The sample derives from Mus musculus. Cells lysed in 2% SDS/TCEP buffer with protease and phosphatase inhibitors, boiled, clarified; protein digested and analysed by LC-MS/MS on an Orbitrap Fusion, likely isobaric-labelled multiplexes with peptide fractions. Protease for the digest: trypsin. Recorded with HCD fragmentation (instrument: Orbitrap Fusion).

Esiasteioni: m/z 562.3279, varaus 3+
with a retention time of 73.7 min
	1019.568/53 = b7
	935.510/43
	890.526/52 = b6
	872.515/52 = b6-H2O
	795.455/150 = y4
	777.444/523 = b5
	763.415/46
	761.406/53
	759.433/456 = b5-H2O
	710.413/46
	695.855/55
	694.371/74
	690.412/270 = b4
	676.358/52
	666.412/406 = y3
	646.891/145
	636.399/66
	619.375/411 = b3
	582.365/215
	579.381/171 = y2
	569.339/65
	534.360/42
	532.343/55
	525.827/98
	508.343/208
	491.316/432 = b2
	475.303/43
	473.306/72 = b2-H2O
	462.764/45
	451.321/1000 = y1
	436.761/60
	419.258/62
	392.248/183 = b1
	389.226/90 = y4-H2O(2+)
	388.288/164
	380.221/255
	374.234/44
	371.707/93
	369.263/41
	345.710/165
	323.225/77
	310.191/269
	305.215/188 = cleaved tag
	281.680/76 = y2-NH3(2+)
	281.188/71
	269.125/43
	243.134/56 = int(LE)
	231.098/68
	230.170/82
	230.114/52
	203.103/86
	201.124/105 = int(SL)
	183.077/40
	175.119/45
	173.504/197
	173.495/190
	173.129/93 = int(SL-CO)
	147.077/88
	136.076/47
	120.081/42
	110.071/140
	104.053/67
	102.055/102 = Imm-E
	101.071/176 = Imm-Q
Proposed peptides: {"[+304.2071]-SVQASLESQK[+304.2071]": "firm, 99%"}
Modifications: a TMTpro tag on the N-terminus and a TMTpro tag on K10
Chemical formula: C60[13C]14H127N15[15N]4O24
Calculated mass: 1683.9652 Da
Explained intensity: 57%
Protein: Tumor necrosis factor alpha-induced protein 3 (Tnfaip3, Q60769)
Position in protein: 72-81
Organism: Mus musculus
Precursor neutral mass: 1683.962 Da
Order not shown by the fragments: none